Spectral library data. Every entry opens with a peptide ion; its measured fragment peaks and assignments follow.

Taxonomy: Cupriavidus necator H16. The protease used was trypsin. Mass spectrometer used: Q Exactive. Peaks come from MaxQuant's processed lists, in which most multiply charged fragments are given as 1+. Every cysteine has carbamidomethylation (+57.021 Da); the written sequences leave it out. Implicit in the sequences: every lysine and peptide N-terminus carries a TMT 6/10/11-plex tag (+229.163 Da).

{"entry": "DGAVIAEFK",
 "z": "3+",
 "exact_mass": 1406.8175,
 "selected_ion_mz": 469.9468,
 "ms2": [[110.072,999],[572.326,446,"b4"],[508.281,435],[473.257,338,"b3"],[621.365,332],[376.277,312,"y1"],[523.346,241,"y2"],[230.171,218,"tag ion"],[120.082,200,"Imm-F"],[377.240,163],[685.410,119,"b5"],[544.331,100,"a4"],[136.076,98],[652.388,93,"y3"],[723.426,93,"y4"],[593.370,93],[501.289,91],[445.262,83,"a3"],[319.142,80],[938.559,64],[102.056,61,"Imm-E"],[175.120,60],[598.342,59],[480.286,58],[826.575,48],[1405.836,46],[104.054,45],[173.093,43],[402.221,42,"b2"],[231.114,40],[756.447,39,"b6"],[156.078,38],[634.379,36,"y3-H2O"],[201.088,36],[473.328,36],[173.151,33],[388.722,30],[349.245,29],[784.537,27],[301.131,24]]}
Confidence: 0.99